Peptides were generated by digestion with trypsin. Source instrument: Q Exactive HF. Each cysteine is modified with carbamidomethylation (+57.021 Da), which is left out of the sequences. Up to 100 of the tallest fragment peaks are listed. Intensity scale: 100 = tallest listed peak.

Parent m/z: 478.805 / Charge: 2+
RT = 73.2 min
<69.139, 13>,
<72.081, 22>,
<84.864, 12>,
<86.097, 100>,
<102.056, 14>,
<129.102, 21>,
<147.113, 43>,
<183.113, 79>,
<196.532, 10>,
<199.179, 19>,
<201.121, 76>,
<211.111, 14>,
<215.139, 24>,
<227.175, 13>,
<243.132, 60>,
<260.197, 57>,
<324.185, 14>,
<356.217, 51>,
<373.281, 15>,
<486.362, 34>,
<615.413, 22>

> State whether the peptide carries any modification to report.
No, none to report.

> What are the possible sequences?
EVLELILK (0.99)

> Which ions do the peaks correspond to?
72.081 imm. V, 86.097 imm. L/I, 102.056 a1, 129.102 y1-H2O, 147.113 y1, 199.179 int. LI-CO, 201.121 a2, 215.139 int. LE-CO, 227.175 int. LI, 243.132 int. LE, 260.197 y2, 356.217 int. LEL, 373.281 y3, 486.362 y4, 615.413 y5